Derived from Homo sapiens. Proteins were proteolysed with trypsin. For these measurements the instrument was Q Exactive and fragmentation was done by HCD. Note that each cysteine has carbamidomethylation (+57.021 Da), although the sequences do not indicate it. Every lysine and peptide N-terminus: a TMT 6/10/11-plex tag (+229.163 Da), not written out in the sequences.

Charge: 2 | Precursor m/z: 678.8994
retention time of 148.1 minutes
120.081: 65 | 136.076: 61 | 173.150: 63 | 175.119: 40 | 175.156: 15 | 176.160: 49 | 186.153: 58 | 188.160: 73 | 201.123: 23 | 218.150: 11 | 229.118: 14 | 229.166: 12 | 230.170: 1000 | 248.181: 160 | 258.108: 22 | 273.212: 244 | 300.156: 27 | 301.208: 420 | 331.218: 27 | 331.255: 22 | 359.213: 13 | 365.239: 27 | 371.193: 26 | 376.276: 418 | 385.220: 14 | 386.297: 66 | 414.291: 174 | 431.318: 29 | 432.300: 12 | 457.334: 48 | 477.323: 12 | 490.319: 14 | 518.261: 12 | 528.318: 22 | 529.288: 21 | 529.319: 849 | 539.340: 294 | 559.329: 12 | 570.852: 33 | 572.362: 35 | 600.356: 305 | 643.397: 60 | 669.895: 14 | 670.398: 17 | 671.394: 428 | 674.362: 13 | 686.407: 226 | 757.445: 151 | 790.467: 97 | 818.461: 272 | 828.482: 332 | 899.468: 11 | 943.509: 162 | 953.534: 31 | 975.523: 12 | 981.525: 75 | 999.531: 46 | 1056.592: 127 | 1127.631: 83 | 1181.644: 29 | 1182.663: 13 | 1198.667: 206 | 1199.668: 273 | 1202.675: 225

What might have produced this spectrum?
* ALDAAFYK [firm, 99%]

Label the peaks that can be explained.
[(230.170, "cleaved tag"), (529.319, "b3"), (671.394, "b5"), (301.208, "b1"), (376.276, "y1"), (828.482, "y5"), (600.356, "b4"), (539.340, "y2"), (818.461, "b6"), (273.212, "a1"), (686.407, "y3"), (414.291, "b2"), (943.509, "y6"), (757.445, "y4"), (1056.592, "y7"), (790.467, "a6"), (981.525, "b7"), (386.297, "a2"), (120.081, "Imm-F"), (136.076, "Imm-Y"), (643.397, "a5"), (572.362, "a4"), (953.534, "a7"), (300.156, "internal LDA"), (371.193, "internal LDAA"), (201.123, "internal LD-CO"), (258.108, "internal DAA"), (670.398, "p-H2O^2+i"), (669.895, "p-H2O^2"), (229.118, "internal LD")]

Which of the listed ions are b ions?
b1, b2, b3, b4, b5, b6 and b7.

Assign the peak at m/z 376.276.
For m/z 376.276, the assignment is y1: the last residue (K), charge 1+.

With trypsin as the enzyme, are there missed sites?
No, none.